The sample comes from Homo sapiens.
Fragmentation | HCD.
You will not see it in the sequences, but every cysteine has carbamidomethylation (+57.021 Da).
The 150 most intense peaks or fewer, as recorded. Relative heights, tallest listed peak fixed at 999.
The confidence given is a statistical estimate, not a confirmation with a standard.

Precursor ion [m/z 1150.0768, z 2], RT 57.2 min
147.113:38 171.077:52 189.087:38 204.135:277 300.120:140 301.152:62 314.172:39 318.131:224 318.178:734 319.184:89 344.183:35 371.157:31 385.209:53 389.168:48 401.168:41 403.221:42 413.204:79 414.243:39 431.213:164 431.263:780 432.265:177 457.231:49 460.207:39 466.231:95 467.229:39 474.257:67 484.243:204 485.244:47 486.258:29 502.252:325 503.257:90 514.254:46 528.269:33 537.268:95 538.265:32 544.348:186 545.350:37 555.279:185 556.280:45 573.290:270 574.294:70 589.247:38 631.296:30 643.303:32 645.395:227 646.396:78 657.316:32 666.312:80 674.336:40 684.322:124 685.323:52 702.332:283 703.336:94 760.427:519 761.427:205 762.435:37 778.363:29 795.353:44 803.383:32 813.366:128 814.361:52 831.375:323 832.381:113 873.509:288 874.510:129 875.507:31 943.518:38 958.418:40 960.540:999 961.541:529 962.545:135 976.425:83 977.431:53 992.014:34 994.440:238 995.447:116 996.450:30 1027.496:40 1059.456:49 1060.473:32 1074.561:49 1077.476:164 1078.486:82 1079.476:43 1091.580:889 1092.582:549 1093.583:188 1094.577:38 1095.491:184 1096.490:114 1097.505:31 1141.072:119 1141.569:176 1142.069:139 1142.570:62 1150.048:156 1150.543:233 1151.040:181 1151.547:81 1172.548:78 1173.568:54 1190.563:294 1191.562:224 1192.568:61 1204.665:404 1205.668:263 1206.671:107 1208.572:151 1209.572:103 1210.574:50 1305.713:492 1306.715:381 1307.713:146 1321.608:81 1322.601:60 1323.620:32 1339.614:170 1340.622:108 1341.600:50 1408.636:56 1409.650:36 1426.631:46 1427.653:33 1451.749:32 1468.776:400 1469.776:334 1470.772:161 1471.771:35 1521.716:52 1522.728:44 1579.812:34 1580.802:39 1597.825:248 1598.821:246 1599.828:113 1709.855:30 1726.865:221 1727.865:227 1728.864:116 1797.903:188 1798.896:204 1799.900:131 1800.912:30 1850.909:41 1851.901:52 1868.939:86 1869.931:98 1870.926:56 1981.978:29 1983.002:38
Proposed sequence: STELAAEEYTLMSIDTIINGK, probability 0.99
Calculated mass: 2298.1301 Da | Error: +3.9 ppm | Cleavages seen: 19 of 20 | Protein: Glutamate--cysteine ligase catalytic subunit (GCLC, P48506) | Location: 507-527 | Organism: Homo sapiens | Neutral mass: 2298.139 Da
Marked peaks: y9 at 960.540, y10 at 1091.580, y4 at 431.263, y3 at 318.178, y10 13C at 1092.582, y9 13C at 961.541, y7 at 760.427, y12 at 1305.713, y11 at 1204.665, y13 at 1468.776, y12 13C at 1306.715, y13 13C at 1469.776, b5 at 502.252, b8 at 831.375, b11-H2O at 1190.563, y8 at 873.509, b7 at 702.332, y2 at 204.135, b6 at 573.290, y11 13C at 1205.668, y14 at 1597.825, y14 13C at 1598.821, b9 at 994.440, y15 13C at 1727.865, y6 at 645.395, b11-H2O 13C at 1191.562, b3 at 318.131, y15 at 1726.865, y7 13C at 761.427, b5-H2O at 484.243, y16 13C at 1798.896, y16 at 1797.903, y10 13C2 at 1093.583, y5 at 544.348, b6-H2O at 555.279, b10 at 1095.491, y4 13C at 432.265, precursor-H2O^2+ 13C at 1141.569, b12 at 1339.614, b4 at 431.213, b10-H2O at 1077.476, y13 13C2 at 1470.772, b11 at 1208.572, y12 13C2 at 1307.713, b3-H2O at 300.120, precursor-H2O^2+ 13C2 at 1142.069, y9 13C2 at 962.545, y16 13C2 at 1799.900, y8 13C at 874.510, b8-H2O at 813.366, b7-H2O at 684.322, precursor-H2O^2+ at 1141.072, y15 13C2 at 1728.864, b9 13C at 995.447, b10 13C at 1096.490, b8 13C at 832.381, y14 13C2 at 1599.828, b12 13C at 1340.622, y11 13C2 at 1206.671, b11 13C at 1209.572, y17 13C at 1869.931, b7 13C at 703.336, b5 13C at 503.257, y3 13C at 319.184, y17 at 1868.939, b9-H2O at 976.425, b10-H2O 13C at 1078.486, b12-H2O at 1321.608, b4-H2O at 413.204, y6 13C at 646.396, b6 13C at 574.294, a5 at 474.257, precursor-H2O^2+ 13C3 at 1142.570, y3-NH3 at 301.152, b11-H2O 13C2 at 1192.568, b12-H2O 13C at 1322.601, b13-H2O at 1408.636, y17 13C2 at 1870.926, internal-ELAA at 385.209, b9-H2O 13C at 977.431, b14-H2O at 1521.716, y17-NH3 at 1851.901, b2-H2O at 171.077, b7-H2O 13C at 685.323, b11 13C2 at 1210.574, y10-NH3 at 1074.561, b5-H2O 13C at 485.244, b6-H2O 13C at 556.280, b14-H2O 13C at 1522.728, a4 at 403.221, internal-AAEE at 401.168, a7 at 674.336, y14-NH3 at 1580.802, internal-ELA at 314.172, y1 at 147.113, b2 at 189.087, y9-NH3 at 943.518, y10 13C3 at 1094.577, y7 13C2 at 762.435, y5 13C at 545.350, b13-H2O 13C at 1409.650, internal-TEL at 344.183, y13 13C3 at 1471.771, y14-H2O at 1579.812, a8 at 803.383, y13-NH3 at 1451.749, y8 13C2 at 875.507, b9 13C2 at 996.450, y16 13C3 at 1800.912, b18 at 1981.978